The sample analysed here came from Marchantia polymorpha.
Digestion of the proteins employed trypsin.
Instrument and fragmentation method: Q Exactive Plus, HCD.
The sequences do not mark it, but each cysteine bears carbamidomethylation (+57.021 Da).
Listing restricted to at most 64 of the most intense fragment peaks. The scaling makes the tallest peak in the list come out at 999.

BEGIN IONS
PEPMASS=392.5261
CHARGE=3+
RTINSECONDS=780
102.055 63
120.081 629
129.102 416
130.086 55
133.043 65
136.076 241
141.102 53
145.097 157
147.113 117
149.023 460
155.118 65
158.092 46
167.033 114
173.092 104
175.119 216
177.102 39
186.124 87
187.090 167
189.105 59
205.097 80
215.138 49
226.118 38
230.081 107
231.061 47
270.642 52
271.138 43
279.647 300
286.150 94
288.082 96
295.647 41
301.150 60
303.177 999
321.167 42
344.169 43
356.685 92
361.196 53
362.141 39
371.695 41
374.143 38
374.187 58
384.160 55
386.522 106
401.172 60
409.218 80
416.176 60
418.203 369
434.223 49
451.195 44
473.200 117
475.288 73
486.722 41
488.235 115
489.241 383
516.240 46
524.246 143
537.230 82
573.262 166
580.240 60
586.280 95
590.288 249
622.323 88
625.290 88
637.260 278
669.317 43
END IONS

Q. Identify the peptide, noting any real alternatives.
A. GKDDGLTADQR (firm)

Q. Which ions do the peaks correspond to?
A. 303.177 [y2] | 489.241 [y4] | 418.203 [y3] | 590.288 [y5] | 175.119 [y1] | 573.262 [y5-NH3] | 473.200 [b5] | 386.522 [precursor-H2O+++] | 288.082 [int(DDG)] | 586.280 [b6] | 286.150 [y2-NH3] | 186.124 [b2] | 416.176 [b4] | 301.150 [b3] | 158.092 [y1-NH3] | 344.169 [b7++] | 669.317 [b7-H2O] | 295.647 [y5++] | 486.722 [y9-H2O++] | 371.695 [y7-H2O++]

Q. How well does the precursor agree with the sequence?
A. The mass error is -1.2 ppm, as the calculated m/z is 392.5266.

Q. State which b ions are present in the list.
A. b2, b3, b4, b5, b6 and b7.

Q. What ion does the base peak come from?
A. The annotation at m/z 303.177 is y2, which stands for the last 2 residues (QR), charge 1+.